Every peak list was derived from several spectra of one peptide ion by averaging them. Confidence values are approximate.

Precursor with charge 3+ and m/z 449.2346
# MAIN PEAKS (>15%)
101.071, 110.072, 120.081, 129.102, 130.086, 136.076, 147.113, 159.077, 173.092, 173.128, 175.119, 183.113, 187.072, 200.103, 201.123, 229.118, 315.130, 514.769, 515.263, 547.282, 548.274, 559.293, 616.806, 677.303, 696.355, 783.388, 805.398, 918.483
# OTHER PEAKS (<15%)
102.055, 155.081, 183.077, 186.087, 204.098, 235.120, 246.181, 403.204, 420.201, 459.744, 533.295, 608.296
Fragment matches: 175.119 y_1 +R, 420.201 y_3 +MN, 677.303 y_5 +EQ, 805.398 y_6 +K, 403.204 y_6 2+, 918.483 y_7 +L, 459.744 y_7 2+, 559.293 y_9 2+ +AQ, 616.806 y_10 2+ +D, 229.118 b_2 +LD, 514.769 y_8-H2O 2+, 515.263 y_8-NH3 2+, 608.296 y_10-NH3 2+, 201.123 a_2, 315.130 internal DAQ, 101.071 Imm-Q, 102.055 Imm-E
Sequences that fit:
* LDAQLKEQMNR - 0.99
From protein: Uncharacterized protein YggN (yggN, P0ADS9); Organism: Escherichia coli; Order taken from the database: A3-Q4, E7-Q8, M9-N10

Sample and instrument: Sample species: Escherichia coli. Fragmentation: HCD.